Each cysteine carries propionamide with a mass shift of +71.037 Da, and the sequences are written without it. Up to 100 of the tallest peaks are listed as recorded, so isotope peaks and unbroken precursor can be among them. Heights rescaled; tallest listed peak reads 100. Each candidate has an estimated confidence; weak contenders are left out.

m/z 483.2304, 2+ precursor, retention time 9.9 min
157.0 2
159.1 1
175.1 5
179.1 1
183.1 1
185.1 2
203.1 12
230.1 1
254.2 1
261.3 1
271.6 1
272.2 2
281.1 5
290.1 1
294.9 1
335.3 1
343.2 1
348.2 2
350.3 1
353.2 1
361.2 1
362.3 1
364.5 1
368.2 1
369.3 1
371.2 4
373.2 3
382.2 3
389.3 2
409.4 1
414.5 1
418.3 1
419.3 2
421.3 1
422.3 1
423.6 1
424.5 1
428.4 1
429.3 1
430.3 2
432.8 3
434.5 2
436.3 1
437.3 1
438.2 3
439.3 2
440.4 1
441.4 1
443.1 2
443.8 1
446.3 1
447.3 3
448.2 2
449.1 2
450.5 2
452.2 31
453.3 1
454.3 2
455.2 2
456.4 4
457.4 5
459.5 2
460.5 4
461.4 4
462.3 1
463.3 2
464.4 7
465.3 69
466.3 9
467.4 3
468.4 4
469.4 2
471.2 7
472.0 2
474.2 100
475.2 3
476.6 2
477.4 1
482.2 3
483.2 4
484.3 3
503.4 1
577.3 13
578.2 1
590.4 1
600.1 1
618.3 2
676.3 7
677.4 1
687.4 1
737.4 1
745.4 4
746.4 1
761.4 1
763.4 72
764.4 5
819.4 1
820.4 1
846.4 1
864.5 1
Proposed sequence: TTSVNDSNK
Probability: 0.99
Modified residues: none | Error: +0.1 ppm | Intensity explained: 49% | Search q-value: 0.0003 | Protein: Transcription termination factor Rho (rho, Q180Y6) | Location: 119-127
Fragment matches: 175.1 a2; 185.1 b2-H2O; 203.1 b2; 272.2 b3-H2O; 348.2 y3; 371.2 b4-H2O; 382.2 y7++; 432.8 y8++; 463.3 y4; 474.2 precursor-H2O++; 577.3 y5; 578.2 y5 M+1; 676.3 y6; 677.4 y6 M+1; 745.4 y7-H2O; 746.4 y7-H2O M+1; 763.4 y7; 764.4 y7 M+1

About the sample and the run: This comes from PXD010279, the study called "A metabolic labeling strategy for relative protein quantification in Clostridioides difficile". Origin (species): Clostridioides difficile 630. The study establishes 15N metabolic labeling for relative protein quantification in Clostridioides difficile 630Δerm. Cytosolic proteomes of cells grown in complex medium (BHI) and two minimal media (CDMM, CDCM), harvested in late exponential and early stationary phase in biological triplicates, were spiked with a 15N-labelled heavy standard and compared with label-free quantification (NSAF, LFQ). Experimental condition: strain: 630Δerm; material: cells; extract: cytosolic protein fraction; medium: brain heart infusion (BHI) complex medium; time: late exponential phase; internal standard: 15N-labelled cells grown on 15N-CDCM. The digest was prepared with trypsin. Instrument: LTQ Orbitrap Velos, CID. The fragment scans are low resolution (about ±0.5 m/z).